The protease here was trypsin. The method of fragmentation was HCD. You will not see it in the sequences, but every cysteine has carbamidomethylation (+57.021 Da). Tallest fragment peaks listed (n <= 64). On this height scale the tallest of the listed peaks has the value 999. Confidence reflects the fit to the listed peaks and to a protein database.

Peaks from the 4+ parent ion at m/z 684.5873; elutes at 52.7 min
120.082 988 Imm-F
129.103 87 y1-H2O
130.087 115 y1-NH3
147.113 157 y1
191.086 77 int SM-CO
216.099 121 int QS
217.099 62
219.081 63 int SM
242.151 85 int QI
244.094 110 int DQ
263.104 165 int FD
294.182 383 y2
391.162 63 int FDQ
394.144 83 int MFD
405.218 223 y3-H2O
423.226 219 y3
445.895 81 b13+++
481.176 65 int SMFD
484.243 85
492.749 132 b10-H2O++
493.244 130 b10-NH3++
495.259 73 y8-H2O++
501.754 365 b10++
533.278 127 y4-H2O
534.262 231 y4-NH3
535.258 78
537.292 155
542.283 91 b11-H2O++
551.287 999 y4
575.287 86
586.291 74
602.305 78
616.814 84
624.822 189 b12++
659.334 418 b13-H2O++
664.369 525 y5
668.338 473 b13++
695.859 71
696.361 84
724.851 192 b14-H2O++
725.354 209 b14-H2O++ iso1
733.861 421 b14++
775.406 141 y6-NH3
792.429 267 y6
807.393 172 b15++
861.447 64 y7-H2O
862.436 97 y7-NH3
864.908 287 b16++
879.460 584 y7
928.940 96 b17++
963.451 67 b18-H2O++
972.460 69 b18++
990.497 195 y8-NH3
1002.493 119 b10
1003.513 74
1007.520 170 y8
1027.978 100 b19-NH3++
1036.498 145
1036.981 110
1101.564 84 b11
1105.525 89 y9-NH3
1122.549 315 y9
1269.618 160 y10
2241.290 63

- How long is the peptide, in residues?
  24 residues in total.

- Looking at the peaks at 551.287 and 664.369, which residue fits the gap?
  The gap comes to 113.082. The residue that fits is leucine or isoleucine (L/I), residue mass 113.084.

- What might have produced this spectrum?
  KRAEGTASSNVFSMFDQSQIQEFK
Confidence in the match: 99%

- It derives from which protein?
  Myosin regulatory light chain 10 (MYL10, Q9BUA6), residues 33 to 56.

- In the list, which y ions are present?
  y1, y2, y3, y4, y5, y6, y7, y8, y9 and y10.

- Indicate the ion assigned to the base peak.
  The peak at m/z 551.287 is assigned to y4, which represents the last 4 residues (QEFK), charge 1+.

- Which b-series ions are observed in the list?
  b10, b11, b12, b13, b14, b15, b16, b17 and b18.